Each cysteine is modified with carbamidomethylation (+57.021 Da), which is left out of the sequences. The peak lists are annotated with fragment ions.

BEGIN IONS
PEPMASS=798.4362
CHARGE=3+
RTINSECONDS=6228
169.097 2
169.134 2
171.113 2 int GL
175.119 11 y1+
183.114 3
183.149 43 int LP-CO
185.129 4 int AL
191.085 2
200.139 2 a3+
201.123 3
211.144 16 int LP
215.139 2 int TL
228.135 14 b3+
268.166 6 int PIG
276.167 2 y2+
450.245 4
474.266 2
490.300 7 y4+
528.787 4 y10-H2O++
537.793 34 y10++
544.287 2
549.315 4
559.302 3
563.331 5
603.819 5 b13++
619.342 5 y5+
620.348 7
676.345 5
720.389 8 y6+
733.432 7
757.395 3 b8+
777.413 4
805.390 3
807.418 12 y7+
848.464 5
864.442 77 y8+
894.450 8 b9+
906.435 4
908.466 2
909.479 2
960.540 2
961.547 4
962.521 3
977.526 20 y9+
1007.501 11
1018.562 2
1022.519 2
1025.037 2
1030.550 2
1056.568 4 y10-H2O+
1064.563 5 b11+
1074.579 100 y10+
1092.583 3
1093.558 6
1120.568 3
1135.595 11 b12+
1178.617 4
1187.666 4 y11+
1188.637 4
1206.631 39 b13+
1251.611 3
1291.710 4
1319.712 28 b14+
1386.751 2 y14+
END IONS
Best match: GGLMDLGLHLGAALPIGSTETLTR
Posterior probability: 0.99
Mods: none | Formula: C104H177N29O33S | Calculated monoisotopic mass: 2392.2784 Da | Mass error: +3.5 ppm | Bonds covered: 16 of 23 | Organism: Myxococcus xanthus | Residues whose order the peaks leave open: G1-L3, M4-L8, T21-L22

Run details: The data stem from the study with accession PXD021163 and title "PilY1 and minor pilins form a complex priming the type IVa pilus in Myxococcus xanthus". This one is from Myxococcus xanthus DK 1622. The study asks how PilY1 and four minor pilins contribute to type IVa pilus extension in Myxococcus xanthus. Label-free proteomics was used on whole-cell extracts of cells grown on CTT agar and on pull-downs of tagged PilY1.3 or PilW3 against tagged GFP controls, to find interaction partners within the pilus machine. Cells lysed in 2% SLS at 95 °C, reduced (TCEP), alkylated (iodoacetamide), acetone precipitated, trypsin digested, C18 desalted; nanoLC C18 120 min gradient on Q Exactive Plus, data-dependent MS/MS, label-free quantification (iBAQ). Conditions of this sample: strain: DK1622 derivative. Protein digestion was performed with trypsin.